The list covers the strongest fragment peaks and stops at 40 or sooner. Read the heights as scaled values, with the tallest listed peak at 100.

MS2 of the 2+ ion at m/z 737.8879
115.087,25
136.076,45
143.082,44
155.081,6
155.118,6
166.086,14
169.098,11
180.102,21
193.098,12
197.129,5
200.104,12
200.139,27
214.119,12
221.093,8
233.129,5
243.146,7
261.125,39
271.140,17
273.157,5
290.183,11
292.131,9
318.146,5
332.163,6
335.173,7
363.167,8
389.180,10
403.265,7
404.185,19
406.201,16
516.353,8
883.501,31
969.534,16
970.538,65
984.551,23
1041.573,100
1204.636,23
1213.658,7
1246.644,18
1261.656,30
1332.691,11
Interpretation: AAAGYGTFGYLITR[Methyl] (90%)
PTMs: methylation on R14; Monoisotopic mass: 1473.7616 Da; Intensity explained: 60%; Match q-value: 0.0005; Organism: Bacillus subtilis
Annotated peaks: 115.087 a2, 136.076 immonium Y, 143.082 b2, 193.098 GY-CO internal, 200.104 AAG internal, 214.119 b3, 221.093 GY internal, 243.146 a4, 271.140 b4, 273.157 y2-NH3, 290.183 y2, 292.131 AGY internal, 363.167 AAGY internal, 403.265 y3, 516.353 y4, 883.501 y7, 984.551 y8, 1041.573 y9, 1204.636 y10, 1261.656 y11, 1332.691 y12

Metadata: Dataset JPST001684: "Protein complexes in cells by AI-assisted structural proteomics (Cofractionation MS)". Species sampled: Bacillus subtilis subsp. subtilis str. 168. Experimental condition: strain: 168. Proteins were digested with trypsin. Source instrument: Q Exactive.